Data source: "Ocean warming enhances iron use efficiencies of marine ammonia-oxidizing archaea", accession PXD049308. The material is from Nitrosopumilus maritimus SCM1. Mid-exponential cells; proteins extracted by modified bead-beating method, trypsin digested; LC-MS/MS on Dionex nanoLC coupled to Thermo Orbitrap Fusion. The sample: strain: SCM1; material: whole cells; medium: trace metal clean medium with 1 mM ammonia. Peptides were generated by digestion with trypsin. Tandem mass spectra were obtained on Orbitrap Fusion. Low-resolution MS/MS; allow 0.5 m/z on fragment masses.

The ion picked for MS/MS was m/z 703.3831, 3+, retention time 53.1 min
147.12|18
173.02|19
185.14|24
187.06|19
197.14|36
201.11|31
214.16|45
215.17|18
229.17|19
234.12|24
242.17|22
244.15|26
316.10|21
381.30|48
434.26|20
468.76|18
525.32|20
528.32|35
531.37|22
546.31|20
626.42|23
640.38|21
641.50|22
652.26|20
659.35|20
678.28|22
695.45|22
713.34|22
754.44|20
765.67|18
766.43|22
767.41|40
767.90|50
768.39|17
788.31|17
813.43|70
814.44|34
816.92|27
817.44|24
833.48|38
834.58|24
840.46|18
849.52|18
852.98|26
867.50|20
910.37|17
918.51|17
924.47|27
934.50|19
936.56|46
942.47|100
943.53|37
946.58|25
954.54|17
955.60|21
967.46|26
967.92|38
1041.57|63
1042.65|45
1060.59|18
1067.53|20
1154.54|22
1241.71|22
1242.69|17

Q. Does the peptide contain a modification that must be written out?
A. No, none.

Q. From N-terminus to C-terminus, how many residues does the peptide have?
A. The peptide has 19 residues.

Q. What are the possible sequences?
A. QIPLTSNLSLVEGDLFFSK [high]

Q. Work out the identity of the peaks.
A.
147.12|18 y1
173.02|19 none
185.14|24 none
187.06|19 none
197.14|36 none
201.11|31 none
214.16|45 a2
215.17|18 none
229.17|19 none
234.12|24 y2
242.17|22 b2
244.15|26 none
316.10|21 none
381.30|48 y3
434.26|20 b4-H2O or b8++
468.76|18 b9-H2O++
525.32|20 a5 or b10-H2O++
528.32|35 y4
531.37|22 none
546.31|20 none
626.42|23 none
640.38|21 b6
641.50|22 y5
652.26|20 none
659.35|20 none
678.28|22 y12++
695.45|22 none
713.34|22 none
754.44|20 b7
765.67|18 none
766.43|22 none
767.41|40 none
767.90|50 none
768.39|17 none
788.31|17 none
813.43|70 y7
814.44|34 y7 13C
816.92|27 none
817.44|24 none
833.48|38 none
834.58|24 none
840.46|18 none
849.52|18 b8-H2O
852.98|26 none
867.50|20 b8
910.37|17 none
918.51|17 none
924.47|27 y8-H2O
934.50|19 none
936.56|46 b9-H2O
942.47|100 y8
943.53|37 y8 13C
946.58|25 none
954.54|17 b9
955.60|21 none
967.46|26 none
967.92|38 none
1041.57|63 y9
1042.65|45 y9 13C
1060.59|18 none
1067.53|20 b10
1154.54|22 y10
1241.71|22 y11
1242.69|17 y11 13C

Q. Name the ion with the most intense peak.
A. Ion y8 is the peak at m/z 942.47: the last 8 residues (EGDLFFSK), charge 1+.

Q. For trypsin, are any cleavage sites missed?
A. There are none.

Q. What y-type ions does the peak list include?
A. y1, y2, y3, y4, y5, y7, y8, y9, y10, y11 and y12.

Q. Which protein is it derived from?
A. Uncharacterized protein (Nmar_1158, A9A5P9), residues 207 to 225.